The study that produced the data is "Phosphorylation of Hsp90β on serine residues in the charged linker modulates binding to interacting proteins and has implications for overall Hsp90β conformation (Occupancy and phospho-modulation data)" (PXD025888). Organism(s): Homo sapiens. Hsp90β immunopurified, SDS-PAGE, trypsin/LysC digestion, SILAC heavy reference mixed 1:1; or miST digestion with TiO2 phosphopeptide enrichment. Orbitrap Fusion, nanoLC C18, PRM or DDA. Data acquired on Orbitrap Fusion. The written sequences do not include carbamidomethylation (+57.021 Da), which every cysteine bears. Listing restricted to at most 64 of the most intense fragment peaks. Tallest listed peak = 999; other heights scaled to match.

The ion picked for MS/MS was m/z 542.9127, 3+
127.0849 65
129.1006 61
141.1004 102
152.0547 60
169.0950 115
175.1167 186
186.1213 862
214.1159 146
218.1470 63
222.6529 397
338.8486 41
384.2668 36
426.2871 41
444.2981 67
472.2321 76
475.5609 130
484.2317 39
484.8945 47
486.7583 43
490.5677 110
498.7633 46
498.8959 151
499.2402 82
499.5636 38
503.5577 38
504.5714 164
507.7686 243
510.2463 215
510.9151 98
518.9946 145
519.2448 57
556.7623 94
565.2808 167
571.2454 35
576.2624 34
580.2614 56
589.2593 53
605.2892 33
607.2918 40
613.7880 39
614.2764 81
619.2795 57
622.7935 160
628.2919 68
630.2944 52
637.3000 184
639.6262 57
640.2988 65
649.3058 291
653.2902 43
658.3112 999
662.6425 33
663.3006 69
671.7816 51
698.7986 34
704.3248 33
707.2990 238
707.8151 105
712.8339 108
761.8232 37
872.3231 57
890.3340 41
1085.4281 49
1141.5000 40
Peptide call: NVADDTRS[Phospho]EDLRR
Confidence: likely, 75%
Alternatives: NVADDT[Phospho]RSEDLRR - unlikely, 25%
These differ only in where the modification sits.
Protein: Serine/arginine-rich splicing factor 10 (SRSF10, O75494)
Residues: 16-28
Protein's organism: Homo sapiens
Interpreted peaks for the first candidate:
175.12: y1
186.12: a2
214.12: b2
222.65: y3++
426.29: y3-H2O
444.30: y3
507.77: y8-H3PO4++
510.25: prec-H3PO4+++
556.76: y8++
565.28: y9-H3PO4++
622.79: y10-H3PO4++
658.31: y11-H3PO4++
671.78: y10++
707.30: y11++
1085.43: b10-H3PO4